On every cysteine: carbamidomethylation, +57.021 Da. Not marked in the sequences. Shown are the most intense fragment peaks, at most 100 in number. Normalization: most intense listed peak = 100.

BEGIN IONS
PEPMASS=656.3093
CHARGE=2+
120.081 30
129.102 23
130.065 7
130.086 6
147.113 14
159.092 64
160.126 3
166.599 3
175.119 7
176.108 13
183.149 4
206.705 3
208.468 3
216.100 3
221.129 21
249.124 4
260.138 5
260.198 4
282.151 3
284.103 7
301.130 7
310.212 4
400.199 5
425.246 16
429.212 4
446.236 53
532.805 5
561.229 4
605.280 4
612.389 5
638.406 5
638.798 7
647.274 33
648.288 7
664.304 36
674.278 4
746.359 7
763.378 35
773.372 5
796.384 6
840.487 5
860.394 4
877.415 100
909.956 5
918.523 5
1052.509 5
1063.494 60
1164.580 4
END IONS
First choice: FTWNVW(diox)PSSR (0.90)
Mods: dioxidation on W6
Calculated mass: 1310.6044 Da
Intensity explained: 70%
Bonds covered: 6 of 9
Measured neutral mass: 1310.604 Da
Order taken from the database: F1-T2, P7-S9
Peak annotations:
ion	m/z
y7	877.415
immonium W	159.092
y8	1063.494
y4	446.236
y5	664.304
y6	763.378
y5-17	647.274
immonium F	120.081
a2	221.129
int WN	301.130
y1	175.119
int WNV	400.199
b2	249.124
y4-17	429.212
y7-17	860.394

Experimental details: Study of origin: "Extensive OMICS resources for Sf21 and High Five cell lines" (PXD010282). Organisms in this study: Spodoptera frugiperda and Trichoplusia ni. Sample conditions: strain: High Five; material: cells; extract: tryptic peptides, high pH reversed-phase prefractionated; method: MaxQuant Andromeda peak list, HCD FTMS. Enzyme used for proteolysis: trypsin. Fragments with a clear isotope pattern were recalculated as singly charged ions.